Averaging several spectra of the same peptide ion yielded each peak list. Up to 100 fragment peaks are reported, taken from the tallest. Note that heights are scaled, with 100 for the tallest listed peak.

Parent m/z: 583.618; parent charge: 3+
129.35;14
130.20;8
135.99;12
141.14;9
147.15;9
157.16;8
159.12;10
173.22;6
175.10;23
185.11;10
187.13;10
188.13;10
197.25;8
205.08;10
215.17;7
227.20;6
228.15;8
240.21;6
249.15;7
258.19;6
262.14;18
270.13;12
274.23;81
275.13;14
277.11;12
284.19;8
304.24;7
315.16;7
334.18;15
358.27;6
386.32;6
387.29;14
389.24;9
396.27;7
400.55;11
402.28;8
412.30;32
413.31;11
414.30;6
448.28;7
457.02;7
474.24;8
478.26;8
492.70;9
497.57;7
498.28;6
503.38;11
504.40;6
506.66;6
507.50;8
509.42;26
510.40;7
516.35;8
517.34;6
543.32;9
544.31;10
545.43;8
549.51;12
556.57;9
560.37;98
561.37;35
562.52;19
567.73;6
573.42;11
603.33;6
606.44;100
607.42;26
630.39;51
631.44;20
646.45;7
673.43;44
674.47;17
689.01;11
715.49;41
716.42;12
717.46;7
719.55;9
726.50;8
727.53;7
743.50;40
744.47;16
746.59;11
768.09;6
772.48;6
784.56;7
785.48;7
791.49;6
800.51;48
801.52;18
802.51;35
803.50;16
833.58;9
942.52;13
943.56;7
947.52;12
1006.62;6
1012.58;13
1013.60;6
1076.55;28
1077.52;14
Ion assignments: [(175.10, "y1"), (274.23, "y2"), (389.24, "y3"), (503.38, "y4"), (560.37, "y5"), (673.43, "y6"), (802.51, "y7"), (1006.62, "y9"), (746.59, "y13^2"), (258.19, "b2"), (387.29, "b3"), (573.42, "b4"), (630.39, "b5"), (743.50, "b6"), (800.51, "b7"), (947.52, "b8"), (474.24, "b8^2"), (1076.55, "b9"), (157.16, "y1-H2O"), (543.32, "y5-NH3"), (785.48, "y7-NH3"), (240.21, "b2-H2O"), (715.49, "a6"), (159.12, "immonium W"), (561.37, "y5 13C"), (631.44, "b5 13C"), (674.47, "y6 13C"), (744.47, "b6 13C"), (801.52, "b7 13C"), (803.50, "y7 13C"), (1077.52, "b9 13C")]
Peptide matches:
* RTEWGIGM[Oxidation]EIGNDVR (0.99)
Mods: oxidation on M8 | Elemental formula: C73H117N23O25S | Calculated mass: 1747.8312 Da | Intensity explained: 50% | Residues the ladder does not order: R1-T2

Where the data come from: The analysed material came from Zea mays. Fragmentation mode: HCD. Expect fragment mass errors of up to 0.5 m/z.